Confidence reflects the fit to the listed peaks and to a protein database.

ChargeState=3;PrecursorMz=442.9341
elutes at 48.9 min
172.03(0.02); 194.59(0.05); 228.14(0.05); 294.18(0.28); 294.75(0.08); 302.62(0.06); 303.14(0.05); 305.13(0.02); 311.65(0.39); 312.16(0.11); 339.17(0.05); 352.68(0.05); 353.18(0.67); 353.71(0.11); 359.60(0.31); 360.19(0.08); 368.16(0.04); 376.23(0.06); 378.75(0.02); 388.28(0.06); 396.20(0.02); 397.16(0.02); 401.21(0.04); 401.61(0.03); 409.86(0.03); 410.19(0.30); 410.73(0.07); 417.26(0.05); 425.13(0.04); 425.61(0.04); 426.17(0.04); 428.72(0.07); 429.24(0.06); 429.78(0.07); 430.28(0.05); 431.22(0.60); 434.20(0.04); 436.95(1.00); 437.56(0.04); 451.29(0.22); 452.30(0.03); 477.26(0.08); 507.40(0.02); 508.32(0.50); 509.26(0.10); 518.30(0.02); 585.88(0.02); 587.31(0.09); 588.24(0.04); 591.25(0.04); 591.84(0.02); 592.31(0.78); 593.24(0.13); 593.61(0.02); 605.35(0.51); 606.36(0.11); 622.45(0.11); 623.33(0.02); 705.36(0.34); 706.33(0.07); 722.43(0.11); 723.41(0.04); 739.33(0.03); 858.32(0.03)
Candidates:
  (+304.21)-ATDLNGK(+304.21) (confidence 0.99)
Modifications: a TMTpro tag on the N-terminus and a TMTpro tag on K7
Precursor error: +0.3 ppm
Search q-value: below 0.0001
Source protein: Glutamate-binding protein of ABC transporter system (KY5_5909c, A0A291QHD0)
Location: 140-146
Species: Streptomyces formicae
Residues whose order the peaks leave open: none
Assignments: 451.29 y1, 508.32 y2, 622.45 y3, 311.65 y3^2, 376.23 b1, 477.26 b2, 592.31 b3, 705.36 b4, 353.18 b4^2, 410.19 b5^2, 605.35 y3-17, 436.95 precursor-18^3, 452.30 y1+i, 509.26 y2+i, 593.24 b3+i, 606.36 y3-17+i, 623.33 y3+i, 706.33 b4+i

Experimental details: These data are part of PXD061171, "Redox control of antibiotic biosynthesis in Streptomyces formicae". Species: Streptomyces formicae. Conditions of this sample: material: whole-cell biomass; medium: SFM agar; time: 5 days growth. Cleavage enzyme: trypsin. Instrument used: Orbitrap Eclipse. Fragmentation used: CID. MS2 resolution: low (0.5 m/z tolerance).